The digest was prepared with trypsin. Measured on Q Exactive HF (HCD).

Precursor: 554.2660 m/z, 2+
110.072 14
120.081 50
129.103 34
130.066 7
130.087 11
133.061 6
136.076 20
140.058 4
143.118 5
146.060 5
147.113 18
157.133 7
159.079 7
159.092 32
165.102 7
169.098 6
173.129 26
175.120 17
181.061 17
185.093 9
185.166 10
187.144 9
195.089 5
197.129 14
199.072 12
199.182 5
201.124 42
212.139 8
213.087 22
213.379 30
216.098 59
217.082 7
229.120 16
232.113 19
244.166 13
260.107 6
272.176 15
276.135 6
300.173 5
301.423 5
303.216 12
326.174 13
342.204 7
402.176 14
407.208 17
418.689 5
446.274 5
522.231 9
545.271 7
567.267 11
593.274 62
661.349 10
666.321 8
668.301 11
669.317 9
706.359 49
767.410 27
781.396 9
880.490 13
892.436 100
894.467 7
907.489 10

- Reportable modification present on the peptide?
  Negative.

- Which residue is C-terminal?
  R, that is, arginine.

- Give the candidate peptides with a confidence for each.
  - SQWIADTMR (firm, 99%)

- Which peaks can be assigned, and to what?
  175.12 = y(1) +R, 407.21 = y(3) +TM, 522.23 = y(4) +D, 593.27 = y(5) +A, 706.36 = y(6) +I, 892.44 = y(7) +W, 216.10 = b(2) +SQ, 402.18 = b(3) +W, 199.07 = b(2)-NH3, 545.27 = prec-H2O^2+, 159.09 = W immonium

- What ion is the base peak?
  At m/z 892.436 the ion is y(7), which denotes the last 7 residues (WIADTMR), charge 1+.

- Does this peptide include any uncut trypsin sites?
  None were missed.

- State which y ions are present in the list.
  y1, y3, y4, y5, y6 and y7.